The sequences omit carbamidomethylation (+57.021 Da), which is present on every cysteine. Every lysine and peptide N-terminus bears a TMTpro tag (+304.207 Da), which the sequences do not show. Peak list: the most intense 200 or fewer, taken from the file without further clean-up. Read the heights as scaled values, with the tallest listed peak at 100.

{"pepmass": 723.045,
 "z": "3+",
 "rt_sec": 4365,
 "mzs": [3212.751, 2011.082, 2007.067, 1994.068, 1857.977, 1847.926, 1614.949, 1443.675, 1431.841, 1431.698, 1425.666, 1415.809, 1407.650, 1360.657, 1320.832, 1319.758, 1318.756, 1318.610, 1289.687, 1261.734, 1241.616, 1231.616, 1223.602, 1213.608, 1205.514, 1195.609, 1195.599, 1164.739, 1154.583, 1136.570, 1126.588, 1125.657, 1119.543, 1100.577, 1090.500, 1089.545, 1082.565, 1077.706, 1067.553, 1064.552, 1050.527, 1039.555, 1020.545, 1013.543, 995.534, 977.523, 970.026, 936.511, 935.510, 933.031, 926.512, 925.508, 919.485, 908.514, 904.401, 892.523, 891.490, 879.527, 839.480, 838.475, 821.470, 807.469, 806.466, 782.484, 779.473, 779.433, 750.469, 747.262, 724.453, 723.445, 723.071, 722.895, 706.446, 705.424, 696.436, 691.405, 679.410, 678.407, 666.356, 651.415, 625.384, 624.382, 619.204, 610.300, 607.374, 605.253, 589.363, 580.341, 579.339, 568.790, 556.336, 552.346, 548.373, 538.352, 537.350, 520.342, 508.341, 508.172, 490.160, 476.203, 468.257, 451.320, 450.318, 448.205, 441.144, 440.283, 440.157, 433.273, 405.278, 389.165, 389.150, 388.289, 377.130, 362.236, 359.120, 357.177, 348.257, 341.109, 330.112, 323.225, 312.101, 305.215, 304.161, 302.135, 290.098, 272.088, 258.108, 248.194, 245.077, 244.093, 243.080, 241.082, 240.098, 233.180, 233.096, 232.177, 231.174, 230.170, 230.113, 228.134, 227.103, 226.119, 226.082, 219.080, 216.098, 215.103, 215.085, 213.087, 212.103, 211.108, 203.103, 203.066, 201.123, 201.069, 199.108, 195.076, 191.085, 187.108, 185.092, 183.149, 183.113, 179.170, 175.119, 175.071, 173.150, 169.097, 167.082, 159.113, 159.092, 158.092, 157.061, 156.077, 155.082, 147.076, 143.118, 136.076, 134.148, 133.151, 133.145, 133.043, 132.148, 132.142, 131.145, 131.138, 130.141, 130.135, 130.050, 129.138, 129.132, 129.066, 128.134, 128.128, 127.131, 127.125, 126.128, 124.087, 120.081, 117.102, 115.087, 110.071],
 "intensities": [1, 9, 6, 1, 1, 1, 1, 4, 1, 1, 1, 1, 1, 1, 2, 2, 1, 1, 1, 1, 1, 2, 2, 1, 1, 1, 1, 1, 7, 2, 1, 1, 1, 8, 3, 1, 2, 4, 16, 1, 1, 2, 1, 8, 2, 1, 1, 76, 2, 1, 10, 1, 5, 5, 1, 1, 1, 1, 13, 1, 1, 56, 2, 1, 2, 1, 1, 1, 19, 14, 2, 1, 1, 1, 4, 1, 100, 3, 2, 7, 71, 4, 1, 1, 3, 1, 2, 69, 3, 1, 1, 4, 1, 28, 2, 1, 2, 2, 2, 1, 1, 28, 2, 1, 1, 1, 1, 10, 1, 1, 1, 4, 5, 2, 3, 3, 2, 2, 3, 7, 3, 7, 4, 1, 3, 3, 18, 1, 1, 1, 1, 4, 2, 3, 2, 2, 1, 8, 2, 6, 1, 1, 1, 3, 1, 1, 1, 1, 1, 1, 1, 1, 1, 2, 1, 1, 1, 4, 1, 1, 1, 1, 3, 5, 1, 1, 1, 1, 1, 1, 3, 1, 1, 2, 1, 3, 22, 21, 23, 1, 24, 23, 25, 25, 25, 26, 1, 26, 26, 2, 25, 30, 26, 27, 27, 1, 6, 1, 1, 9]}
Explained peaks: 451.320: y1, 538.352: y2, 625.384: y3, 839.480: y5, 926.512: y6, 1013.543: y7, 1100.577: y8, 1231.616: y9, 1360.657: y10, 362.236: b1, 433.273: b2, 580.341: b3, 679.410: b4, 807.469: b5, 936.511: b6, 1067.553: b7, 1154.583: b8, 1241.616: b9, 1443.675: b11, 520.342: y2-H2O, 607.374: y3-H2O, 706.446: y4-H2O, 821.470: y5-H2O, 995.534: y7-H2O, 1082.565: y8-H2O, 1213.608: y9-H2O, 919.485: b6-NH3, 1050.527: b7-NH3, 1136.570: b8-H2O, 1223.602: b9-H2O, 1425.666: b11-H2O, 405.278: a2, 552.346: a3, 651.415: a4, 779.473: a5, 908.514: a6, 1039.555: a7, 1126.588: a8, 147.076: int. SS-CO, 157.061: int. SS-H2O, 159.113: int. VS-CO, 169.097: int. VS-H2O, 175.071: int. SS, 187.108: int. VS, 191.085: int. MS-CO, 201.069: int. MS-H2O, 203.066: int. SD, 215.103: int. DV, 219.080: int. MS, 228.134: int. VQ, 230.113: int. QE-CO, 240.098: int. QE-H2O, 258.108: int. QE, 272.088: int. SSD-H2O, 290.098: int. SSD, 302.135: int. SDV, 357.177: int. VQE, 377.130: int. SSSD, 389.150: int. QEM, 389.165: int. SSDV, 120.081: imm F, 305.215: tag ion, 126.128: tag reporter, 127.125: tag reporter, 127.131: tag reporter, 128.128: tag reporter, 128.134: tag reporter, 129.132: tag reporter, 129.138: tag reporter, 130.135: tag reporter, 130.141: tag reporter, 131.138: tag reporter, 131.145: tag reporter, 132.142: tag reporter, 132.148: tag reporter, 133.145: tag reporter, 133.151: tag reporter, 134.148: tag reporter
Sequence: GAFVQEMSSSDVSSK
Match probability: 0.99
Other candidates: -
Formula: C80[13C]14H153N19[15N]4O32S | Intensity explained: 82% | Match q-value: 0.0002 | Order not fixed by the main ion series: none
Probably mixed in: KILDSVGIEADDER, 3+, precursor 723.41. Ions: 175.119: y1, 304.161: y2, 605.253: y5, 904.401: y8, 1090.500: y10, 1318.610: y12, 1431.698: y13

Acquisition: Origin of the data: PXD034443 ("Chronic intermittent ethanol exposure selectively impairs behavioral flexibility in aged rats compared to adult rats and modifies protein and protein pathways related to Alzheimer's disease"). Sample source (organism): Rattus norvegicus. Sample details: material: hippocampus; time: young adult (8 weeks old at start); tmt mix: ethanol gavage and water gavage rats; fraction: 1. Digest: trypsin. MS used: Q Exactive HF.